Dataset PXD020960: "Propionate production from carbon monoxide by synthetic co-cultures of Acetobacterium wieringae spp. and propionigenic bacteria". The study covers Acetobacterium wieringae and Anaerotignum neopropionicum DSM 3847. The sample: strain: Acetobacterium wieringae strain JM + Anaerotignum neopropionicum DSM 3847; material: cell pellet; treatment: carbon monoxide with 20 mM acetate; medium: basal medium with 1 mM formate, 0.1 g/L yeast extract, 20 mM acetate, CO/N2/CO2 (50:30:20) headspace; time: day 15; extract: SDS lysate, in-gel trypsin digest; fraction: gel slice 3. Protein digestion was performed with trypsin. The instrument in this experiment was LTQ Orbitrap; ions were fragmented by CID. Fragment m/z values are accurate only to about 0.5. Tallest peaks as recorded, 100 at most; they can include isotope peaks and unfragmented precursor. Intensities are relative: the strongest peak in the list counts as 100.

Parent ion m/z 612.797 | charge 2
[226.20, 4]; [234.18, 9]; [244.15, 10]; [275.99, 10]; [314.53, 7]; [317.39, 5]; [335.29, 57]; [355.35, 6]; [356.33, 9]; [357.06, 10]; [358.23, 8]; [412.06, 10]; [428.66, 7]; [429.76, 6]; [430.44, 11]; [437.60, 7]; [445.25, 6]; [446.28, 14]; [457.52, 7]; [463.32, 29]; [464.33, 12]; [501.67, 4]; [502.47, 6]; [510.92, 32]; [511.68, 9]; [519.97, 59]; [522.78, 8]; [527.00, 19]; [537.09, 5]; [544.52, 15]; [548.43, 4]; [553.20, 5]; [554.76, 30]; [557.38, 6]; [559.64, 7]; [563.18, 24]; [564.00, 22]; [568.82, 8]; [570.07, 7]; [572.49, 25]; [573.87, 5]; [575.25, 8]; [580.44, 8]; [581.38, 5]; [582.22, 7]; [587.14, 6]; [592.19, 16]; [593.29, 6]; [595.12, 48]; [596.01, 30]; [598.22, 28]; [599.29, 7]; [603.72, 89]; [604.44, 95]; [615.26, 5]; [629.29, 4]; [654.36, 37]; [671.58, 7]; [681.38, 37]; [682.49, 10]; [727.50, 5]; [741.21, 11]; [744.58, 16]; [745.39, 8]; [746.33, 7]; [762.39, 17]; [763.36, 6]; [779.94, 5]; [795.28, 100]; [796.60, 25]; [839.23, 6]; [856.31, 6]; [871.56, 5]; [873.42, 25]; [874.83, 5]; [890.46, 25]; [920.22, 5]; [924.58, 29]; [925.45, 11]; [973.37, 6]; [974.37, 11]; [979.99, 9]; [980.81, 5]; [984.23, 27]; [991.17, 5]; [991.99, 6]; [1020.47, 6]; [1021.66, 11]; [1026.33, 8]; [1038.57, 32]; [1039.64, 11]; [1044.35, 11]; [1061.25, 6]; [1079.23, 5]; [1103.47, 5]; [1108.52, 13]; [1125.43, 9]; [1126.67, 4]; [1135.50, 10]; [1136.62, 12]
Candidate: VSNENAFQTSK (prob. 99%)
Modifications: none
Molecular formula: C51H81N15O20
Theoretical neutral mass: 1223.5782 Da
Matched intensity: 44%
Measured neutral mass: 1223.579 Da
Interpreted peaks: 234.18 [y_2], 335.29 [y_3], 445.25 [y_4-H2O], 446.28 [y_4-NH3], 463.32 [y_4], 464.33 [y_4 iso1], 510.92 [y_9-H2O 2+], 519.97 [y_9 2+], 598.22 [b_6-NH3], 599.29 [b_6-NH3 iso1], 603.72 [p-H2O 2+], 615.26 [b_6], 681.38 [y_6], 682.49 [y_6 iso1], 762.39 [b_7], 763.36 [b_7 iso1], 795.28 [y_7], 873.42 [b_8-NH3], 890.46 [b_8], 924.58 [y_8], 925.45 [y_8 iso1], 1020.47 [y_9-H2O], 1038.57 [y_9], 1039.64 [y_9 iso1], 1108.52 [y_10-NH3], 1125.43 [y_10]